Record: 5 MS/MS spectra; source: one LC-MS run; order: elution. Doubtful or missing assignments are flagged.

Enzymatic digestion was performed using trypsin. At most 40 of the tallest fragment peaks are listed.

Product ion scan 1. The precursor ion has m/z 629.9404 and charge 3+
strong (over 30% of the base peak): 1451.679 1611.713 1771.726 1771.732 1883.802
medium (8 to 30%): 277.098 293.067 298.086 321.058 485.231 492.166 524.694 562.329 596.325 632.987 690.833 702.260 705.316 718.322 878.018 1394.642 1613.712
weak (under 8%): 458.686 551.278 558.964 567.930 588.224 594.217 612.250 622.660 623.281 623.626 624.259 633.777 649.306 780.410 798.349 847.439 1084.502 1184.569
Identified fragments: 562.33 is y4, 485.23 is y7^2, 1084.50 is y8, 649.31 is y10^2, 1394.64 is y11, 1451.68 is y12, 1611.71 is y13, 1771.73 is y14, 588.22 is b5, 702.26 is b6, 623.28 is prec-NH3^3, 594.22 is internal-DYEW
Candidate peptides:
#1 IC(cam)C(cam)GPNVDDYEWTKK isolated at M+3 - 0.99
PTMs: carbamidomethylation on C2 and carbamidomethylation on C3
Explained intensity: 43%
Neutral mass: 1886.799 Da (M+3 peak)

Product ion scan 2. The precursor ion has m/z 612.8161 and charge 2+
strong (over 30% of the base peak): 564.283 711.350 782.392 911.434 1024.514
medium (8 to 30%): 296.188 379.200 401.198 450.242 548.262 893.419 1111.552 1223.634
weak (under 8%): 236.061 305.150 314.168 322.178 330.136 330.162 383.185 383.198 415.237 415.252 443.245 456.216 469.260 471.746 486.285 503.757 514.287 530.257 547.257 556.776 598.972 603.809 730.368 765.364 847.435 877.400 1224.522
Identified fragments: none made
Candidate peptides: not identified
Neutral mass: 1223.618 Da

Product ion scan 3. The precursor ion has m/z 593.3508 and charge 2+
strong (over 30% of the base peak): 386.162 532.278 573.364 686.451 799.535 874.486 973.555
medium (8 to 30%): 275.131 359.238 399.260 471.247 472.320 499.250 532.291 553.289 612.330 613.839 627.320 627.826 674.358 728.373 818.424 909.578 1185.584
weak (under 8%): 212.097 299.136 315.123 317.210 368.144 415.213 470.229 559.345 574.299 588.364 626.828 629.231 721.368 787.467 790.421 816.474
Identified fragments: 359.24 is y3, 472.32 is y4, 573.36 is y5, 686.45 is y6, 799.54 is y7, 386.16 is b4, 499.25 is b5, 612.33 is b6, 909.58 is y8-H2O, 399.26 is internal-ITLA
Candidate peptides:
#1 ADAQIITLALR isolated at M+1 - 0.99
PTMs: none
Explained intensity: 45%
Neutral mass: 1184.687 Da (M+1 peak)

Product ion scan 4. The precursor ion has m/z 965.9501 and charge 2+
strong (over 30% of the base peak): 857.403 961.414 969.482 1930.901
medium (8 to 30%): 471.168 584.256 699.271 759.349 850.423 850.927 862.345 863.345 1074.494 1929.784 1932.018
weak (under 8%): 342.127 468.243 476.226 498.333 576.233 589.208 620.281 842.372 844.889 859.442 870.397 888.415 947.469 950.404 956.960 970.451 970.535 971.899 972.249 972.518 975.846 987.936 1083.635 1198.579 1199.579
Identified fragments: 857.40 is y8, 342.13 is b3, 471.17 is b4, 584.26 is b5, 699.27 is b6, 862.35 is b7, 961.41 is b8, 1074.49 is b9, 956.96 is prec-H2O^2, 1930.90 is prec
Candidate peptides:
#1 DPEELDYVIPGNDDAIR - 0.90
PTMs: none
Mass error: -5.2 ppm
Explained intensity: 55%
Neutral mass: 1929.886 Da

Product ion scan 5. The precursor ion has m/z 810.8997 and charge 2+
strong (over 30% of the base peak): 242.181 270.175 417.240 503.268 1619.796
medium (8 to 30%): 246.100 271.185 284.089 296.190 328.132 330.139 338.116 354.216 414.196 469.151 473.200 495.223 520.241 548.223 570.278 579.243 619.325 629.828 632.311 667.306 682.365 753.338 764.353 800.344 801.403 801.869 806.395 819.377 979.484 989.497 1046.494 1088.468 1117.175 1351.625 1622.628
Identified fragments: 503.27 is y4, 632.31 is y5, 1046.49 is y9, 1351.63 is y12, 819.38 is b7, 989.50 is b9, 667.31 is y12-H2O^2
Candidate peptides:
#1 (cam)-IVFSAEDAVEWAAR - 0.40
#2 something unlisted - 0.60
Neutral mass: 1619.785 Da